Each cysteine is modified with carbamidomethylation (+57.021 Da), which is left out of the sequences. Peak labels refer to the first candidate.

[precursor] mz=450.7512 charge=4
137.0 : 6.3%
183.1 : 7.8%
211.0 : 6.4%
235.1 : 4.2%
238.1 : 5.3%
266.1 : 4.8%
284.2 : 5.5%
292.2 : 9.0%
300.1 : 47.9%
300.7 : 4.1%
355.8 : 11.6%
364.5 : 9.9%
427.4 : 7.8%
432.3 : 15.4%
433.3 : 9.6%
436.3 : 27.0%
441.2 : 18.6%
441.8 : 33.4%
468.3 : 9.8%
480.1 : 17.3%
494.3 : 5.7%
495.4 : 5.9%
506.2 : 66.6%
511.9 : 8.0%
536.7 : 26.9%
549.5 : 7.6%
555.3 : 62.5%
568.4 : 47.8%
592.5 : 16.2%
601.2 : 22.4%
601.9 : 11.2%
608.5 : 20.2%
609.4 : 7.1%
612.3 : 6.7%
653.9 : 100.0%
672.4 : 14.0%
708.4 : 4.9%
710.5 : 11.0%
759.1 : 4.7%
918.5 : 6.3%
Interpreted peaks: 137.0 y1-H2O | 266.1 b2-H2O | 284.2 b2 | 300.1 y4²⁺ | 436.3 y11³⁺ | 468.3 y3 | 480.1 y8²⁺ | 494.3 b4 | 506.2 y13³⁺ or b9-H2O²⁺ | 536.7 y9²⁺ | 555.3 y14³⁺ | 592.5 b11-H2O²⁺ | 601.2 b11²⁺ | 653.9 y11²⁺ | 710.5 y12²⁺ or b6-H2O | 759.1 y13²⁺
Proposed peptide: K[+8.0142]FPIPHISTGDMFR[+10.0083]K[+8.0142]
Probability: 99%
Formula: C64[13C]18H128N14[15N]8O20S; Calculated mass: 1798.9763 Da; Precursor mass error: -0.3 ppm; Explained intensity: 61%; Backbone bonds with an ion: 7 of 14; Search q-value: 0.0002; Residues whose order the peaks leave open: P3-I4, P5-H6, S8-D11, F13-K15

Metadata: The analysed material came from Staphylococcus aureus subsp. aureus str. Newman. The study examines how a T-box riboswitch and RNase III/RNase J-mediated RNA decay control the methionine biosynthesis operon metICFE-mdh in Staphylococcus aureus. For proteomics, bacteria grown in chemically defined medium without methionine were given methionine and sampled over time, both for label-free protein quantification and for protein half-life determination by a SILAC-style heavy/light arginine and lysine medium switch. Sample details: strain: Newman; material: cells; medium: chemically defined medium without methionine; treatment: methionine addition after methionine deprivation; dose: 10 mM methionine. Protein cleavage by trypsin. MS2 resolution: low (0.5 m/z tolerance).